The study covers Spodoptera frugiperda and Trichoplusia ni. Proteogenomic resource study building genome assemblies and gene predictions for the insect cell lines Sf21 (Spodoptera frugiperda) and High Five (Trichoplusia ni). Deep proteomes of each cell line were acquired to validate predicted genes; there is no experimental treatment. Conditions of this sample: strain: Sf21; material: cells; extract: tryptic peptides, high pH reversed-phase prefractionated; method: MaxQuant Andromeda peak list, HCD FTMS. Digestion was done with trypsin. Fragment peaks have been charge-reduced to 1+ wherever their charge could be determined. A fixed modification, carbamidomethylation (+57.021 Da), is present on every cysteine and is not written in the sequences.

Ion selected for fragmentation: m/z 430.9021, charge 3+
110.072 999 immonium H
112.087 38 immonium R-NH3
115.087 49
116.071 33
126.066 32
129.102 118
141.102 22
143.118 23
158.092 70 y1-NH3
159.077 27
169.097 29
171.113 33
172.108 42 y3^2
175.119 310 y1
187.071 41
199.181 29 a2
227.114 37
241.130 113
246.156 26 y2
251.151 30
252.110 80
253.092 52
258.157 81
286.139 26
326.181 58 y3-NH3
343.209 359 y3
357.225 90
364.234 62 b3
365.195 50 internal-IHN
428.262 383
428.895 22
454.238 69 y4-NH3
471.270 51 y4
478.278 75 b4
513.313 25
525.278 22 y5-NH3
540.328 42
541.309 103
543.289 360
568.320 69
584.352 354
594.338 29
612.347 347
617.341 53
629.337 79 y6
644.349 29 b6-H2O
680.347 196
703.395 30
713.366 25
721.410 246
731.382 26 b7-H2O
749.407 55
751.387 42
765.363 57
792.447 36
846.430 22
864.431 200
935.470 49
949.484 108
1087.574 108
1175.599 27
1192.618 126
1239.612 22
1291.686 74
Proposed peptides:
#1 IIHNPSSAQPAR (confidence 99%)
Molecular formula: C55H91N19O17 | Precursor mass error: +0.3 ppm | Precursor neutral mass: 1289.684 Da | Order not shown by the fragments: I1-H3, P5-S6, S7-A8